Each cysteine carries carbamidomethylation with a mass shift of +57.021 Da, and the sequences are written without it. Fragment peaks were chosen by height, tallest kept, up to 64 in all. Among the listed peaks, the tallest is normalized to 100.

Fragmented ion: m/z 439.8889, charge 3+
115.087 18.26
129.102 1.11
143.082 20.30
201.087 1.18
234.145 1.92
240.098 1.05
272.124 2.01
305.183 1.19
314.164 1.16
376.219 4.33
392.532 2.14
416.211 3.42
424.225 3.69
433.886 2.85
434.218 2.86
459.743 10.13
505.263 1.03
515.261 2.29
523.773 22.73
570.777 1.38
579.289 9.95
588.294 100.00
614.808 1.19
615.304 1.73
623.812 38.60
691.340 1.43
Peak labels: 588.294: y10(2+) | 623.812: y11(2+) | 523.773: y9(2+) | 143.082: b2 | 115.087: a2 | 459.743: y8(2+) | 579.289: y10-H2O(2+) | 376.219: y4 | 424.225: y7(2+) | 416.211: y11(3+) | 434.218: prec-NH3(3+) | 433.886: prec-H2O(3+) | 515.261: y9-NH3(2+) | 392.532: y10(3+) | 272.124: b3 | 234.145: y2 | 615.304: y11-NH3(2+) | 691.340: y6 | 614.808: y11-H2O(2+) | 305.183: y3 | 201.087: int(AE) | 314.164: b6(2+) | 129.102: y1-H2O | 505.263: y5
Shortlist: {"AAEQARWEAASK": "99%"}
PTMs: none | Chemical formula: C56H88N18O19 | Calculated mass: 1316.6473 Da | Mass error: -1.9 ppm | Cleavages seen: 10 of 11 | Stretches of unproven order: S11-K12

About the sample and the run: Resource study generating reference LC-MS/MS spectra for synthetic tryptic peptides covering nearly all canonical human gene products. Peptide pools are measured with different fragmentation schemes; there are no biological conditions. Recorded for this sample: run type: standard. Fragmentation was carried out by HCD. Material: synthetic peptides.